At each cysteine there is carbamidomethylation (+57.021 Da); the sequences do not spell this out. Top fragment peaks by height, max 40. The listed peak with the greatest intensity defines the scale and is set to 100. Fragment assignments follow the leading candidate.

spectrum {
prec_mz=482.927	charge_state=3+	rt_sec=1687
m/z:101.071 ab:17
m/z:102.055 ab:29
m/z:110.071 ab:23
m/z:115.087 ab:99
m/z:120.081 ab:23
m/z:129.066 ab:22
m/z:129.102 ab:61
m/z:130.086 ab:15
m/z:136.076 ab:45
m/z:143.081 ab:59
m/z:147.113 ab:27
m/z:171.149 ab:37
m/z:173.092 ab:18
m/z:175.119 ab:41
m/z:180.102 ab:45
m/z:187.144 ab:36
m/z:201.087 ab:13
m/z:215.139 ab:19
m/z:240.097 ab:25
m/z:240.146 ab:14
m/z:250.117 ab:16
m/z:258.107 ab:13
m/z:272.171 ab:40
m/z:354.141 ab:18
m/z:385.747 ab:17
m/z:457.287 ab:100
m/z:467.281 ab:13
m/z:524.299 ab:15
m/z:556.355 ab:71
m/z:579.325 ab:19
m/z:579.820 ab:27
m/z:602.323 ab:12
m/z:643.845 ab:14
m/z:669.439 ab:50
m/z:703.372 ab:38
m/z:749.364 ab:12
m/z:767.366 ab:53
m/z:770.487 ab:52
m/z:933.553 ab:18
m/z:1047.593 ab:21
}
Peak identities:
m/z 175.119: y1
m/z 272.171: y2
m/z 457.287: y4
m/z 556.355: y5
m/z 669.439: y6
m/z 770.487: y7
m/z 385.747: y7^2
m/z 933.553: y8
m/z 467.281: y8^2
m/z 1047.593: y9
m/z 524.299: y9^2
m/z 143.081: b2
m/z 579.325: y10-H2O^2
m/z 579.820: y10-NH3^2
m/z 643.845: y11-H2O^2
m/z 115.087: a2
m/z 173.092: internal-AE-CO
m/z 187.144: internal-TL-CO
m/z 201.087: internal-AE
m/z 215.139: internal-TL
m/z 240.097: internal-EQ-H2O
m/z 258.107: internal-EQ
m/z 101.071: Imm-Q
m/z 102.055: Imm-E
m/z 136.076: Imm-Y
Potential peptides:
1) AAEQNYTLVGKPR (99%)
Mods: none
Elemental formula: C63H103N19O20
Monoisotopic mass: 1445.7627 Da
Matched intensity: 68%
Bonds covered: 9 of 12
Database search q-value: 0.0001
Stretches of unproven order: E3-Q4, G10-K11

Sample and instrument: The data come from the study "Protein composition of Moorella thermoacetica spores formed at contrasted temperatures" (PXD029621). Material from Moorella thermoacetica ATCC 39073 was analysed. The sample: strain: ATCC 39073; material: spores; treatment: sporulation at 55 °C; medium: meat liver agar; extract: total spore protein extract. For digestion, trypsin was used. Run on Exactive Plus, fragmented with HCD.